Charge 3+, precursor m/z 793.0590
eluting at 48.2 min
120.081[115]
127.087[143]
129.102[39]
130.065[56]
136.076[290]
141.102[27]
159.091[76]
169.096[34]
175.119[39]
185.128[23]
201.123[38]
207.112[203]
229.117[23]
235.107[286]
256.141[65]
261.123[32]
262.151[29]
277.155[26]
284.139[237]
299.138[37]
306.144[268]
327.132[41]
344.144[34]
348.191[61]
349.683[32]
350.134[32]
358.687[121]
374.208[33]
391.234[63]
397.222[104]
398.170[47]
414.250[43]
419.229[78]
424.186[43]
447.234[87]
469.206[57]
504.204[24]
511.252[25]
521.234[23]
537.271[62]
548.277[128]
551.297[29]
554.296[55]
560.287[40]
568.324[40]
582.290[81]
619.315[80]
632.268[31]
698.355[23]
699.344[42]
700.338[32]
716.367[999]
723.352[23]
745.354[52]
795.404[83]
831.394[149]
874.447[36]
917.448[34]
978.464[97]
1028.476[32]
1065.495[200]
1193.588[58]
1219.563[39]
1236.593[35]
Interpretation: YAALYYPWIK(carb)SFDPATGQSR
Match confidence: 90%
Other candidates: none
Modifications: carbamylation on K10 | Monoisotopic mass: 2376.1539 Da | Precursor error: +0.5 ppm | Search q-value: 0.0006 | Source protein: Phage tail sheath family protein (SCO4253, Q9L0N8) | Position in protein: 325-344 | Order taken from the database: Y1-A2, P7-W8, G17-Q18
Labelled peaks:
175.119	y1+
262.151	y2+
447.234	y4+
548.277	y5+
619.315	y6+
716.367	y7+
358.687	y7++
831.394	y8+
978.464	y9+
1065.495	y10+
1236.593	y11+
235.107	b2+
306.144	b3+
419.229	b4+
582.290	b5+
745.354	b6+
1028.476	b8+
698.355	y7-H2O+
699.344	y7-NH3+
349.683	y7-H2O++
1219.563	y11-NH3+
207.112	a2+
391.234	a4+
554.296	a5+
141.102	int PA-CO
169.096	int PA
185.128	int AL
261.123	int YP
277.155	int LY
284.139	int PW
299.138	int YY-CO
327.132	int YY
348.191	int ALY
350.134	int SFD
397.222	int PWI
424.186	int YYP
511.252	int ALYY
521.234	int K(carb)SFD
537.271	int LYYP
560.287	int YPWI
568.324	int PWIK(carb)
120.081	Imm-F
136.076	Imm-Y
159.091	Imm-W

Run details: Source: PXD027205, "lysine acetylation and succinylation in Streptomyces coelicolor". The sample was taken from Streptomyces coelicolor. Proteolysis: trypsin. Spectra were recorded on Q Exactive HF-X using HCD fragmentation.